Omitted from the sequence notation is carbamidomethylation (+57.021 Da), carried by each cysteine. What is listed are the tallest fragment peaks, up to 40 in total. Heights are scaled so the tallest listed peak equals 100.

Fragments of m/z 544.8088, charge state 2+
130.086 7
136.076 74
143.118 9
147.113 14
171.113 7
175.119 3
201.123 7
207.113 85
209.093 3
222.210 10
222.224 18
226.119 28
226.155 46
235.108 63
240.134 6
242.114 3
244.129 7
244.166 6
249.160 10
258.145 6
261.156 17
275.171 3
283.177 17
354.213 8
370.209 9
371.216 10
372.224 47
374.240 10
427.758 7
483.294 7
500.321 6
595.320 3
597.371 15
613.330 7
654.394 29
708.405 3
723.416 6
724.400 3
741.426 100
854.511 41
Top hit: AYISGPKPQK (99%)
Mods: none
Calculated mass: 1087.6026 Da
Mass error: +0.4 ppm
Intensity explained: 84%
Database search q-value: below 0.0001
From protein: Inactive purple acid phosphatase 29 (KK1_038952, A0A151RB47)
Protein positions: 249-258
Measured neutral mass: 1087.603 Da
Ion assignments:
mz,ion
130.086,y1-NH3
136.076,imm. Y
147.113,y1
201.123,IS internal
207.113,a2
226.119,PQ internal
226.155,PK internal
235.108,b2
242.114,SGP internal
258.145,y2-NH3
275.171,y2
283.177,GPK internal
354.213,y3-H2O
370.209,SGPK internal
371.216,y7(2+)
372.224,y3
427.758,y8(2+)
483.294,y4-NH3
500.321,y4
597.371,y5
654.394,y6
723.416,y7-H2O
724.400,y7-NH3
741.426,y7
854.511,y8

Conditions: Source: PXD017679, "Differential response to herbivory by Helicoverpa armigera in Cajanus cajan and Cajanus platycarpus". The sample was sourced from Cajanus cajan. The sample: material: leaf. The protease used was trypsin. Instrument: Q Exactive HF.